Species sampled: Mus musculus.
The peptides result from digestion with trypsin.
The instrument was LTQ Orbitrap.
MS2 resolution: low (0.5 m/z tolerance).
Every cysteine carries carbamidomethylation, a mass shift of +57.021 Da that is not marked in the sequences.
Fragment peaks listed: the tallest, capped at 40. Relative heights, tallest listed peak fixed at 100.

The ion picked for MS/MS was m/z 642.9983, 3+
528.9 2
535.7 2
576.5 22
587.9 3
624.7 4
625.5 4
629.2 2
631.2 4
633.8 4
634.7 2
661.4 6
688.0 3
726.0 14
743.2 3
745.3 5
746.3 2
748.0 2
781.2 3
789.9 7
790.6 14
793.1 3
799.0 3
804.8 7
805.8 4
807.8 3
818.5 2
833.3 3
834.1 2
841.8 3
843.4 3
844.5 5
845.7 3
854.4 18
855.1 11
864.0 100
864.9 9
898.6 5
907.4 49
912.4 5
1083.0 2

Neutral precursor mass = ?
1925.973 Da, from (m/z − 1.00728) × 3.

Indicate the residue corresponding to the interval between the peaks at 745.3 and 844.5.
The residue matching the gap of 99.2 is valine (V), residue mass 99.1.

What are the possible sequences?
ISFEEFCAVVGGLDIHK[Label:13C(6)]
How sure: confident, 99%

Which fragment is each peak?
- 864.0: y(15)²⁺
- 907.4: y(16)²⁺
- 576.5: y(15)³⁺
- 726.0: y(13)²⁺
- 790.6: y(14)²⁺
- 661.4: y(12)²⁺
- 844.5: y(8)
- 745.3: y(7)
- 587.9: y(11)²⁺
- 746.3: y(7) isotope

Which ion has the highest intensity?
The peak at m/z 864.0 is the ion y(15)²⁺, which here means the last 15 residues (FEEFCAVVGGLDIHK), charge 2+.